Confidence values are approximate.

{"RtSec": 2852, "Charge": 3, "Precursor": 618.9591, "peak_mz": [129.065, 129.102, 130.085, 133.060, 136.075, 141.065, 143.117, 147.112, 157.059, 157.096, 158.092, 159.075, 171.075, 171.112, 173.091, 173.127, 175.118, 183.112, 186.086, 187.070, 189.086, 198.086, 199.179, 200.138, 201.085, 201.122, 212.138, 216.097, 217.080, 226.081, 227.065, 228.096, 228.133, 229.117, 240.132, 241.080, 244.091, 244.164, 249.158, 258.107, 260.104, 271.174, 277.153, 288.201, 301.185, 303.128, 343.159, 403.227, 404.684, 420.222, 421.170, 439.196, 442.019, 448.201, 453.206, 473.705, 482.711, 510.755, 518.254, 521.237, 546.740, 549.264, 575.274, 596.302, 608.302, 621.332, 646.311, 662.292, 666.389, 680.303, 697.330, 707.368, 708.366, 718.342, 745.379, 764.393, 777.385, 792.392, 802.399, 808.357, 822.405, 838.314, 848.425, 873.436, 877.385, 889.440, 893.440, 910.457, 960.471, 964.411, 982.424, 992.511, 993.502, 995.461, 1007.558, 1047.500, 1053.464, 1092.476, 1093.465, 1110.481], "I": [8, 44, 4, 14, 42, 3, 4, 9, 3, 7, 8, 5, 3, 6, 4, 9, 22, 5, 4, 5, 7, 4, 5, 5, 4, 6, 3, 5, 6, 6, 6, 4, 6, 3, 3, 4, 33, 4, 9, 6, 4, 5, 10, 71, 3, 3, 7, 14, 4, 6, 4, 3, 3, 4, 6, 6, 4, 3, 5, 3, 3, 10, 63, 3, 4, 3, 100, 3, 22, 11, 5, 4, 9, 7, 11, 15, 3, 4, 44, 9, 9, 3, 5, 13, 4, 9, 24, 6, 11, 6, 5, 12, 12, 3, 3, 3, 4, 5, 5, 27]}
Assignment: KYQEMQSSAGVAGDDLR, probability 0.99
Modified residues: none; Chemical formula: C76H123N23O29S; Precursor error: -1.2 ppm; Matched intensity: 68%; Backbone bonds with an ion: 14 of 16; From protein: Keratin 5 (LOC115584555, A0A671UA90); Species: Sparus aurata; Cleavage: one end was not made by the enzyme; Residues the ladder does not order: K1-Q3
Ions assigned: 129.065 (internal AG), 129.102 (internal GV-CO), 136.075 (Y immonium), 141.065 (internal SA-H2O), 143.117 (internal VA-CO), 157.096 (internal GV), 158.092 (y1-NH3), 159.075 (internal SA), 171.112 (internal VA), 175.118 (y1), 198.086 (internal QS-H2O), 201.122 (internal DL-CO), 216.097 (internal QS), 228.133 (internal AGV), 229.117 (internal DL), 244.091 (internal AGD), 258.107 (internal QE), 260.104 (internal MQ), 271.174 (y2-NH3), 288.201 (y2), 303.128 (internal QSS), 343.159 (internal VAGD), 403.227 (y3), 404.684 (b6(2+)), 420.222 (b3), 421.170 (internal YQE), 439.196 (b7-H2O(2+)), 448.201 (b7(2+)), 482.711 (b8-H2O(2+)), 518.254 (y4), 546.740 (b10-H2O(2+)), 549.264 (b4), 575.274 (y5), 646.311 (y6), 662.292 (b5-H2O), 680.303 (b5), 745.379 (y7), 802.399 (y8), 808.357 (b6), 873.436 (y9), 877.385 (b7-H2O), 960.471 (y10), 964.411 (b8-H2O), 982.424 (b8), 1047.500 (y11), 1053.464 (b9), 1092.476 (b10-H2O), 1093.465 (b10-NH3), 1110.481 (b10)

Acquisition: In terms of species, the sample is from Sparus aurata. Recorded for this sample: material: skin mucus; treatment: hypoxia. The enzyme used for digestion was trypsin. Data were collected on Q Exactive.